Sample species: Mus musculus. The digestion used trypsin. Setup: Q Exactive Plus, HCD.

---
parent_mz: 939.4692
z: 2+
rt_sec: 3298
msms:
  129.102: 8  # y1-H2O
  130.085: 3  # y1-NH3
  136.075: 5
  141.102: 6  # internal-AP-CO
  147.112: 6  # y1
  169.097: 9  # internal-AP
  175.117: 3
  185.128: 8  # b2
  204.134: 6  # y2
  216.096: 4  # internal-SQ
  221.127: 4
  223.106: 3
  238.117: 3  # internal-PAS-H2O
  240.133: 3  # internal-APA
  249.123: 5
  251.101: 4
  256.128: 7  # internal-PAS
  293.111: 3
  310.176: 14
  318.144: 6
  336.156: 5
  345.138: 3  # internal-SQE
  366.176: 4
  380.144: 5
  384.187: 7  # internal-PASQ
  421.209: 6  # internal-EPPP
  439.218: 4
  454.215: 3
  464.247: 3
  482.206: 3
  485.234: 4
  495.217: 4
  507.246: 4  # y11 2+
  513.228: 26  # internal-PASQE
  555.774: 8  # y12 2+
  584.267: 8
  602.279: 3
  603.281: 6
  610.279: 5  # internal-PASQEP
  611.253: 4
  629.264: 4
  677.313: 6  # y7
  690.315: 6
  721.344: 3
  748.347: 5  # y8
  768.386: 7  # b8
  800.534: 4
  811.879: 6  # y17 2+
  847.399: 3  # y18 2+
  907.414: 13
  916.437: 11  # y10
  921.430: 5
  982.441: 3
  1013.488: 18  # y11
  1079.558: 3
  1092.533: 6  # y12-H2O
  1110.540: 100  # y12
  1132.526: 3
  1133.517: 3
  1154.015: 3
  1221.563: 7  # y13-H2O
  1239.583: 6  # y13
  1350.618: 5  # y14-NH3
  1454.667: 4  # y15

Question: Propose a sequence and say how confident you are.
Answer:
#1 ALAPASQEPPPAASAEADGK 0.99

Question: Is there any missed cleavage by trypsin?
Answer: Missed sites: 0.

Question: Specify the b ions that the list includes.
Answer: b2 and b8.